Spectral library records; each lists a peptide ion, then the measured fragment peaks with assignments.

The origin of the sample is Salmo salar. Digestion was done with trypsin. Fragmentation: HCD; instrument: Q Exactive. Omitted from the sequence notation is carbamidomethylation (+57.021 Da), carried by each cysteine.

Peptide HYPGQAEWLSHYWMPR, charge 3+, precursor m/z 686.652
146.059(33)
149.023(43)
155.082(42) = internal PG
155.532(35)
159.092(230) = immonium W
160.043(35)
162.417(42)
166.061(39)
170.063(31)
172.107(50)
175.118(211) = y1
178.053(553)
180.048(36)
191.777(33)
192.573(33)
201.123(60) = internal LS
210.025(110)
211.407(42)
213.160(42)
219.150(34)
221.553(43)
227.103(58)
228.113(228)
230.150(39)
255.145(82) = y2-NH3
256.108(66)
272.172(279) = y2
273.134(999) = a2
283.140(283) = internal PGQ
295.367(41)
301.129(730) = b2
403.213(70) = y3
428.259(54)
445.210(52) = y6^2+
483.223(98) = internal PGQAE
589.292(185) = y4
591.302(75)
624.269(53)
722.341(63)
752.359(302) = y5
879.419(80) = y14^2+
880.427(107)
889.414(88) = y6
976.444(441) = y7
1041.505(62)
1089.537(199) = y8
1090.538(213) = y8 13C
1129.287(66)
1275.613(265) = y9
1325.784(63)
1404.652(105) = y10
1662.172(87)
How sure: 0.99